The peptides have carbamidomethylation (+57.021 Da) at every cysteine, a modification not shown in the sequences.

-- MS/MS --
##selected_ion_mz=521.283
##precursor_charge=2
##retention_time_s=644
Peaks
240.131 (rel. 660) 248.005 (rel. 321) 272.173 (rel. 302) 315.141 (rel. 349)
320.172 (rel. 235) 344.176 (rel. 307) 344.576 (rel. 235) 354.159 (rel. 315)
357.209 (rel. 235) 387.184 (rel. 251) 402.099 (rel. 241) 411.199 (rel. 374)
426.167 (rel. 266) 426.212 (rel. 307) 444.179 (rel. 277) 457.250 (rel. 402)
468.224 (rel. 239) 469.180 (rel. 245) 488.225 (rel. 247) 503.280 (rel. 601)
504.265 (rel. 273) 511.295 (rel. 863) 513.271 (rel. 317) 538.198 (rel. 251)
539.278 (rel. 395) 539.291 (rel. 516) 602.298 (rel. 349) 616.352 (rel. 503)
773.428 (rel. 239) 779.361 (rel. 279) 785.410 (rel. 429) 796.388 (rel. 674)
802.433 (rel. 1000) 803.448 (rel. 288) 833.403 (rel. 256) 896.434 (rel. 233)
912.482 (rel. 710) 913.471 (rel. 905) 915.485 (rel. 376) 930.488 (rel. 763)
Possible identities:
1. KQ[Ammonia-loss]WLQEVK | 0.50
Neutral mass: 1040.551 Da
Annotated peaks:
240.131,b2+
357.209,y3-H2O+
411.199,internal Q[Ammonia-loss]WL
426.212,b3+
457.250,y7++
503.280,y4+
511.295,a4+
539.291,b4+
616.352,y5+
779.361,b6-NH3+
785.410,y6-NH3+
796.388,b6+
802.433,y6+
896.434,y7-NH3+
913.471,y7+

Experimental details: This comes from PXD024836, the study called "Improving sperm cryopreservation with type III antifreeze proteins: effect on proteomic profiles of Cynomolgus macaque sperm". Recorded for this sample: organism: Macaca fascicularis; material: sperm. The digesting enzyme was trypsin. Instrument: timsTOF Pro.